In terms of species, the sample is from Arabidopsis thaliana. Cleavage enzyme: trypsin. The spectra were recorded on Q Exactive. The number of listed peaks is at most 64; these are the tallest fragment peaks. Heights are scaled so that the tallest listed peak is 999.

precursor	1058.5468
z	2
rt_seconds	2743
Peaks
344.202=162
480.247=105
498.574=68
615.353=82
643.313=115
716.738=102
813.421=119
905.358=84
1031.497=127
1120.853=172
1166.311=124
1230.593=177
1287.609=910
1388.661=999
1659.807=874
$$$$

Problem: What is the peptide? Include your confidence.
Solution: IVMIGTLTGAQW(diox)GLYDAFK [0.90]

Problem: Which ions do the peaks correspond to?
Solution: 344.202 b3+, 480.247 y4+, 615.353 b6+, 643.313 y5+, 813.421 y7+, 1031.497 y8+, 1230.593 y10+, 1287.609 y11+, 1388.661 y12+, 1659.807 y15+

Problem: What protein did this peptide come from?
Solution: Mitochondrial phosphate carrier protein 3, mitochondrial (MPT3, Q9FMU6), residues 333 to 351.

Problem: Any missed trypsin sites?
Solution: Count: 0.

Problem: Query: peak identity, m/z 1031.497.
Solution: Peak at m/z 1031.497, assigned y8+: the last 8 residues (WGLYDAFK), charge 1+.

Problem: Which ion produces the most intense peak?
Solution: The annotation at m/z 1388.661 is y12+, which stands for the last 12 residues (TGAQWGLYDAFK), charge 1+.